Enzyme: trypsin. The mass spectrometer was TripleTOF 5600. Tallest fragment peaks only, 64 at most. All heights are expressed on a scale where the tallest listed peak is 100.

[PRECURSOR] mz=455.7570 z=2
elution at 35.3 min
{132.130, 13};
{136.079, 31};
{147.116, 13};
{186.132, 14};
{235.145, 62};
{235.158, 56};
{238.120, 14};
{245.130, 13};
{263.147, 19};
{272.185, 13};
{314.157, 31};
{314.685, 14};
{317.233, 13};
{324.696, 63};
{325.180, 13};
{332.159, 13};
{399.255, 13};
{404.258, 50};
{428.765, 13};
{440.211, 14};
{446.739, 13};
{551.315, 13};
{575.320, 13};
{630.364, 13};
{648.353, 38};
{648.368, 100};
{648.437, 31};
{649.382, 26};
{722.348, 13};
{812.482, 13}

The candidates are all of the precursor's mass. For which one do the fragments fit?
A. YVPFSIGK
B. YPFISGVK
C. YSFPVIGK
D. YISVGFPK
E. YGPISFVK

Selected: A, YVPFSIGK.

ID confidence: firm
Ion assignments:
- 136.079: a1
- 147.116: y1
- 235.145: a2
- 245.130: b2-H2O
- 263.147: b2
- 317.233: y3
- 324.696: y6++
- 404.258: y4
- 446.739: parent-H2O++
- 551.315: y5
- 630.364: y6-H2O
- 648.368: y6
- 649.382: y6 isotope